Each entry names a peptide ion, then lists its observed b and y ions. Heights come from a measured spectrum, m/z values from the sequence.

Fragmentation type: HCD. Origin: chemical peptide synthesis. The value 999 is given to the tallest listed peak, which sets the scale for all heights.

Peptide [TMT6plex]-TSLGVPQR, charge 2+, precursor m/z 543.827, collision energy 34
175.119	639	y1
331.218	230	b1
400.230	280	y3
418.250	130	b2
499.299	30	y4
531.334	130	b3
556.320	200	y5
588.355	609	b4
669.404	110	y6
687.424	999	b5
756.436	250	y7
912.535	190	b7

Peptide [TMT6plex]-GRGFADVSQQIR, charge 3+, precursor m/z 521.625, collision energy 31
175.119	410	y1
222.150	80	b2++
250.661	30	b3++
287.192	10	b1
288.203	50	y2
316.180	40	y5++
324.195	20	b4++
359.714	30	b5++
416.262	80	y3
417.227	999	b6++
458.746	20	y8++
466.761	80	b7++
510.277	120	b8++
544.320	110	y4
574.307	110	b9++
631.352	480	y5
638.336	150	b10++
638.841	679	y11++
694.878	30	b11++
730.421	500	y6
833.447	20	b6
845.448	100	y7
916.485	60	y8
1120.575	30	y10
1147.606	20	b9
1276.676	20	y11

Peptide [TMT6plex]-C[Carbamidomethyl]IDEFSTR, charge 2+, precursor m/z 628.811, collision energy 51
175.119	689	y1
276.167	120	y2
363.199	100	y3
390.201	749	b1
503.285	180	b2
510.267	160	y4
618.312	999	b3
639.310	170	y5
747.354	220	b4
754.337	20	y6
867.421	20	y7
894.423	10	b5

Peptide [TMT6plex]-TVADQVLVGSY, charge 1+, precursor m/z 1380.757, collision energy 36
182.081	10	y1
331.218	230	b1
430.286	230	b2
501.323	150	b3
616.350	999	b4
744.409	929	b5
843.477	539	b6
956.561	260	b7
1055.630	40	b8
1112.651	10	b9

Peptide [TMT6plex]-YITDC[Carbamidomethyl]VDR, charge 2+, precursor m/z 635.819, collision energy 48
175.119	999	y1
290.146	70	y2
389.214	40	y3
393.234	440	b1
506.318	160	b2
549.245	260	y4
607.365	70	b3
664.272	20	y5
722.392	230	b4
765.320	20	y6
878.404	20	y7
882.423	20	b5

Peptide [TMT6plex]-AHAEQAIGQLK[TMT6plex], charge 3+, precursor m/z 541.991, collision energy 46
219.637	609	b2++
255.155	300	b3++
301.207	410	b1
319.677	460	b4++
376.276	579	y1
383.706	470	b5++
419.224	60	b6++
438.266	999	b2
489.360	310	y2
509.303	380	b3
617.418	50	y3
638.346	549	b4
674.440	270	y4
766.405	130	b5
787.524	30	y5
837.442	40	b6

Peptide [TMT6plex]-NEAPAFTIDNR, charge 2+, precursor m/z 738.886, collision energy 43
175.119	230	y1
289.162	999	y2
344.213	270	b1
404.189	40	y3
473.256	529	b2
517.273	30	y4
544.293	340	b3
618.321	20	y5
641.346	50	b4
712.383	190	b5
765.389	20	y6
836.426	10	y7
859.451	60	b6
933.479	70	y8
960.499	30	b7
1004.516	40	y9
1133.559	10	y10
1188.610	10	b9

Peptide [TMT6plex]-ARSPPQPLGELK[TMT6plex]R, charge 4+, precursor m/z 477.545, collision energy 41
175.119	490	y1
229.158	619	b2++
266.692	20	y2++
272.674	150	b3++
301.207	110	b1
321.200	140	b4++
323.234	230	y3++
347.892	20	y7+++
369.727	230	b5++
387.755	10	y4++
416.266	130	y5++
433.756	799	b6++
455.280	30	y10+++
457.308	70	b2
472.808	160	y6++
482.282	150	b7++
521.335	999	y7++
532.377	10	y2
538.824	110	b8++
544.340	40	b3
567.335	170	b9++
578.354	130	b12+++
585.364	230	y8++
631.856	190	b10++
633.890	270	y9++
645.461	30	y3
682.417	180	y10++
688.398	20	b11++
725.933	30	y11++
738.446	30	b5
774.503	10	y4
831.525	70	y5
866.505	120	b6
944.609	30	y6
1041.662	160	y7
1169.720	10	y8
1262.705	10	b10
1266.773	20	y9

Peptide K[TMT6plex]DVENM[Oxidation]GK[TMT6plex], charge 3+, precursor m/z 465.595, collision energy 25
290.670	182	y3++
347.691	318	y4++
351.205	91	b4++
376.276	136	y1
408.227	91	b5++
433.297	999	y2
473.292	409	b2
481.744	136	b6++
572.361	454	b3
580.333	182	y3
694.376	136	y4
701.403	545	b4
815.446	136	b5

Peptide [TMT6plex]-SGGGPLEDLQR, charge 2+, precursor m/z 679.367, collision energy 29
175.119	270	y1
303.178	20	y2
317.202	110	b1
374.224	20	b2
416.262	809	y3
431.245	50	b3
488.267	130	b4
531.289	200	y4
698.403	110	b6
827.446	250	b7
870.468	60	y7
927.489	50	y8
942.473	999	b8
984.511	30	y9
1041.532	170	y10
1055.557	120	b9
1183.616	210	b10

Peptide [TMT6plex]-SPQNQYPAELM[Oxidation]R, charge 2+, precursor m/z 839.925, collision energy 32
175.119	230	y1
317.202	999	b1
322.154	20	y2
414.255	10	b2
435.238	110	y3
542.314	120	b3
564.281	20	y4
635.318	20	y5
656.357	110	b4
681.827	150	y11++
732.371	210	y6
784.415	350	b5
895.434	90	y7
947.478	549	b6
1023.493	40	y8
1115.568	90	b8
1137.536	70	y9
1244.611	240	b9
1265.594	10	y10
1357.695	80	b10
1362.647	250	y11
1504.730	40	b11

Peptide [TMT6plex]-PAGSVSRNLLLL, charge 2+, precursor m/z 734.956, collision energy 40
132.102	42	y1
245.186	202	y2
398.260	298	b2
442.761	372	b7++
455.282	138	b3
499.783	414	b8++
542.314	999	b4
556.325	553	b9++
612.867	776	b10++
641.382	606	b5
669.409	361	b11++
728.414	361	b6
741.498	64	y6
828.530	117	y7
884.515	53	b7
927.599	106	y8
1014.631	128	y9
1071.652	330	y10
1111.642	74	b9
1142.689	330	y11
1224.726	64	b10